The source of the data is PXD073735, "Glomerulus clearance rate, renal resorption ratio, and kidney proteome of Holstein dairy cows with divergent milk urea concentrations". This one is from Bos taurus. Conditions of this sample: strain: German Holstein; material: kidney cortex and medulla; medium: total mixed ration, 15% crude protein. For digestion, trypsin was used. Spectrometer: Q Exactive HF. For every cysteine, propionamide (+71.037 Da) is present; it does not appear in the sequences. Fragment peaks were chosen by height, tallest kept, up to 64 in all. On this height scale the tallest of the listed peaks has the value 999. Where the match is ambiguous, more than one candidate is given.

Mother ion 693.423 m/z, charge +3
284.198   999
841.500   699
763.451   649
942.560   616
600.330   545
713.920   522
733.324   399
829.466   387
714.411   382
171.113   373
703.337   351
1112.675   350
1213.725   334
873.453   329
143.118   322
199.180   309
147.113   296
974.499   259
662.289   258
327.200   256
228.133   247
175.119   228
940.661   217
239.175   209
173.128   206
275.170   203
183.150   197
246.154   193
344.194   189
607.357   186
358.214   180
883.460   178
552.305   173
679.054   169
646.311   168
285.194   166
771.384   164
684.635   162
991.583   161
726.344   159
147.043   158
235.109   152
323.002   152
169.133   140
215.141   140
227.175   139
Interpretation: GLLLGVVGGVTGIITKPVEGAK
Probability: 99%
Modifications: none
Elemental formula: C95H168N24O27
Bond coverage: 12 of 21
Source protein: Vacuolar protein sorting 13 homolog C (VPS13C, E1BPX1)
Position in protein: 3523-3544
Species: Bos taurus
Measured neutral mass: 2077.247 Da
Matched peaks:
  147.113 y1 +K
  275.170 y3 +GA
  600.330 y6 +PVE
  829.466 y8 +TK
  942.560 y9 +I
  1112.675 y11 +GI
  1213.725 y12 +T
  607.357 y12++
  713.920 y15++ +GGV
  763.451 y16++ +V
  841.500 y18++ +GV
  171.113 b2 +GL
  284.198 b3 +L
  143.118 a2
  199.180 int. LL-CO
  227.175 int. LL
  327.200 int. TKP